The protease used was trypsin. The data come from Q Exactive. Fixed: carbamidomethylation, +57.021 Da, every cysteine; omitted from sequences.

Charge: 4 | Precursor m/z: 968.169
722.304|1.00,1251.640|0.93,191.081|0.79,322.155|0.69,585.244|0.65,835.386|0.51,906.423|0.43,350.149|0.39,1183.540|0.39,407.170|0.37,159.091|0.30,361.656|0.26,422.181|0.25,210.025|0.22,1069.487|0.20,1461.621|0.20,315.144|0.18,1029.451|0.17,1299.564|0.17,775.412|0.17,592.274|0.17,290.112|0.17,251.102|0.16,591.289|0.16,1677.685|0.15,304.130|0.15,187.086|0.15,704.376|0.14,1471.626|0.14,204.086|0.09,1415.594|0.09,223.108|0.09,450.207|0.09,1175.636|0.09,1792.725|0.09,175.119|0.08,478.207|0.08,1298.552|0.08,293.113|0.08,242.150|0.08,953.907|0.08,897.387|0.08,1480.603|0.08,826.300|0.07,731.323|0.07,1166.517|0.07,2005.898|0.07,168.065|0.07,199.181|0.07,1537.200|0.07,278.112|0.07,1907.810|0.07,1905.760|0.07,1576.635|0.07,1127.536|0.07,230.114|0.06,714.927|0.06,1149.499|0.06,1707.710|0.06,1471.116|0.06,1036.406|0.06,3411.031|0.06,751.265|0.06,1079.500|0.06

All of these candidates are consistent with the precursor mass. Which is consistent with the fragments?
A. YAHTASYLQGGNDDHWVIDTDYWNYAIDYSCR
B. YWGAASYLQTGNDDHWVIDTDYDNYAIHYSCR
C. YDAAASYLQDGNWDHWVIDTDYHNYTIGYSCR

YWGAASYLQTGNDDHWVIDTDYDNYAIHYSCR, option B. Matches (b and y ions) = 3 for A, 20 for B and 4 for C.

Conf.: 99%
Assigned peaks: immonium W 159.091; y1 175.119; internal-SY-CO 223.108; internal-QT 230.114; internal-LQ 242.150; internal-SY 251.102; internal-NY 278.112; internal-WGA 315.144; a2 322.155; b2 350.149; y5++ 361.656; b3 407.170; y3 422.181; b4 478.207; y4 585.244; y9++ 592.274; y5 722.304; y11++ 731.323; y6 835.386; y7 906.423; y8 1069.487; y9 1183.540; y10 1298.552; y23++ 1415.594; y11 1461.621; y24-NH3++ 1471.116; y24-NH3++ M+1 1471.626; y12 1576.635; y13 1677.685; y14 1792.725